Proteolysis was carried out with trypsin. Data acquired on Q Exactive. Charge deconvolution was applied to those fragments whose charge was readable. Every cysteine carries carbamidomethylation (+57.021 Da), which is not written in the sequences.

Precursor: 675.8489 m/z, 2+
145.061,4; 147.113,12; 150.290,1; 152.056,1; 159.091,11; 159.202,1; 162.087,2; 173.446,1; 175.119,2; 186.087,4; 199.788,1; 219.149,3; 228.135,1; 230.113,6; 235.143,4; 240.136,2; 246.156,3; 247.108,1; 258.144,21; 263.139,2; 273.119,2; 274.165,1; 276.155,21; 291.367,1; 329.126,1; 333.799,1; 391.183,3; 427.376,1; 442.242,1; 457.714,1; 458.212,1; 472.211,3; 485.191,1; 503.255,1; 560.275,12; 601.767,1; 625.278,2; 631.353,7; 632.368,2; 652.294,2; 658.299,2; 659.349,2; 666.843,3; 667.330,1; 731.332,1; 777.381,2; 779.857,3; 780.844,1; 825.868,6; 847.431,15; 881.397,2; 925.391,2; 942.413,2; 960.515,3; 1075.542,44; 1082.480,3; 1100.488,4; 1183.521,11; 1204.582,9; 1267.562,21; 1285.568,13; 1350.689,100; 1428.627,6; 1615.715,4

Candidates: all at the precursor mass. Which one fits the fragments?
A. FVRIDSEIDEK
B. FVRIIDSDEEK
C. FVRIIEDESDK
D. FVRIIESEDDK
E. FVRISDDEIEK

A: FVRIDSEIDEK. Ion types: b and y; matched: 8 for A, 4 for B, 2 for C, 2 for D and 4 for E.

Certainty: 99%
Peak annotations: y1 +K 147.11; y2 +E 276.16; y3 +D 391.18; b5 631.35; b7 +SE 847.43; b8 +I 960.52; b9 +D 1075.54; b10 +E 1204.58; y2-H2O 258.14; a2 219.15; prec-H2O^2 666.84; prec-NH3^2 667.33; prec 1350.69